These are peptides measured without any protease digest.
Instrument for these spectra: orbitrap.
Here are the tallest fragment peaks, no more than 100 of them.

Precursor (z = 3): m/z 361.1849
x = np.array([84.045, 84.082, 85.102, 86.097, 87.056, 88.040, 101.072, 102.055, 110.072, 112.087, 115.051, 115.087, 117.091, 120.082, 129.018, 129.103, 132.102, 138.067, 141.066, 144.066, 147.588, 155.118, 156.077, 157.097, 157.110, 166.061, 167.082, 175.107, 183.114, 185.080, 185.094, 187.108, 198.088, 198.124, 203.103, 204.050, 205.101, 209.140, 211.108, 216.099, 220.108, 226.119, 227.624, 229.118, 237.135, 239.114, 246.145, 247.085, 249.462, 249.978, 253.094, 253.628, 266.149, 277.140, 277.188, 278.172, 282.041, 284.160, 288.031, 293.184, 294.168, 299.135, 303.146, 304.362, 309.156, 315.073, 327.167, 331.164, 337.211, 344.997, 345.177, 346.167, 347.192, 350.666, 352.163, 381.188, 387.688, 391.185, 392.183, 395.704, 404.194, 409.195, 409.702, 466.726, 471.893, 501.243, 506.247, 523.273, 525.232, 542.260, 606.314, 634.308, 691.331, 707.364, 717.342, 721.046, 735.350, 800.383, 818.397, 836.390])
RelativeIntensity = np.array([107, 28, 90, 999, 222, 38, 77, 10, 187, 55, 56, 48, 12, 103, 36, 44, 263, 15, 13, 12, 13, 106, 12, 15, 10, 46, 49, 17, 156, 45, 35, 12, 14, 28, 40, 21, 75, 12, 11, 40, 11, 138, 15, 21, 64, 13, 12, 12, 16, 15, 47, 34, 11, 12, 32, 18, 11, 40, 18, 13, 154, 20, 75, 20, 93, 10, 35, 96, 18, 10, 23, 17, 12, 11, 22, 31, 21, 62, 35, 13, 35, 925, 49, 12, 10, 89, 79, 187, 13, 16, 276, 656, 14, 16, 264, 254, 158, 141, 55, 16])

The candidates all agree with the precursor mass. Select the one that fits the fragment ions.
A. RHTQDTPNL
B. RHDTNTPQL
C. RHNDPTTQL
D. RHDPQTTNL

Option D. Matches (b and y ions) = 6 for A, 5 for B, 3 for C and 11 for D.

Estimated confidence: 99%
What each peak is: 84.045 -> imm Q-17 | 86.097 -> imm L/I | 87.056 -> imm N | 88.040 -> imm D | 101.072 -> imm Q | 110.072 -> imm H | 112.087 -> imm R-17 | 132.102 -> y1 | 147.588 -> b2(2+) | 175.107 -> int(TT-28) | 185.094 -> int(TT-18) | 198.088 -> int(TN-18) | 198.124 -> int(PQ-28) | 203.103 -> int(TT) | 205.101 -> b3(2+) | 216.099 -> int(TN) | 226.119 -> int(PQ) | 229.118 -> y2-17 | 246.145 -> y2 | 253.094 -> int(HD) | 253.628 -> b4(2+) | 277.140 -> b2-17 | 294.168 -> b2 | 309.156 -> int(PQT-18) | 327.167 -> int(PQT) | 331.164 -> int(QTT) | 347.192 -> y3 | 391.185 -> b3-18 | 409.195 -> b3 | 409.702 -> b7-18(2+) | 466.726 -> b8-18(2+) | 506.247 -> b4 | 542.260 -> int(PQTTN) | 606.314 -> a5 | 634.308 -> b5 | 707.364 -> a6 | 717.342 -> b6-18 | 735.350 -> b6 | 818.397 -> b7-18